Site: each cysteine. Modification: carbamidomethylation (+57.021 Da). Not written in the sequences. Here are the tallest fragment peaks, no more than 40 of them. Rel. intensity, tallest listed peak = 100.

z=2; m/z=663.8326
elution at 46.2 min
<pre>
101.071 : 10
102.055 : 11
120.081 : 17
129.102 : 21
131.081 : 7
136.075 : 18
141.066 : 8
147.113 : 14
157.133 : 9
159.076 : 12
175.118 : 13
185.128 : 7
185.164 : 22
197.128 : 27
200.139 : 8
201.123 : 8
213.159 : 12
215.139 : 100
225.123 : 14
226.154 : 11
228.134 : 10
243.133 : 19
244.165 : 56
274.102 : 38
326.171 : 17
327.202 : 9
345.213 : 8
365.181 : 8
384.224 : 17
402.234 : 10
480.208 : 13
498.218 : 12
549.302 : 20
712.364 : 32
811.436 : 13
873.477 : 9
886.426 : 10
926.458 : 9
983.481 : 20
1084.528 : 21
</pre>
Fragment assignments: y(1) +K (147.11), y(2) +P (244.17), y(3) +T (345.21), y(4) +G (402.23), y(5) +F (549.30), y(6) +Y (712.36), y(7) +V (811.44), y(8) +D (926.46), y(9) +G (983.48), y(10) +T (1084.53), b(2) +EL (243.13), y(1)-H2O (129.10), y(2)-H2O (226.15), y(3)-H2O (327.20), y(4)-H2O (384.22), b(2)-H2O (225.12), b(3)-H2O (326.17), b(5)-H2O (498.22), a(1) (102.06), a(2) (215.14), internal TG-CO (131.08), internal TG-H2O (141.07), internal TG (159.08), internal TGD (274.10), imm(F) (120.08), imm(Y) (136.08)
Possible peptides:
  ELTGDVYFGTPK: 0.99
PTMs: none
Elemental formula: C61H91N13O20
Error: +0.2 ppm
Backbone bonds with an ion: 10 of 11
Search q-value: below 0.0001
Taxon: Phaeodactylum tricornutum
Stretches of unproven order: E1-L2

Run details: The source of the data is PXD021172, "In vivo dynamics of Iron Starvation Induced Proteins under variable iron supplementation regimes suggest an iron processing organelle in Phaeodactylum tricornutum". Origin (species): Phaeodactylum tricornutum. Experimental condition: material: cells. Cleavage enzyme: trypsin. The mass spectrometer used for acquisition was Q Exactive Plus.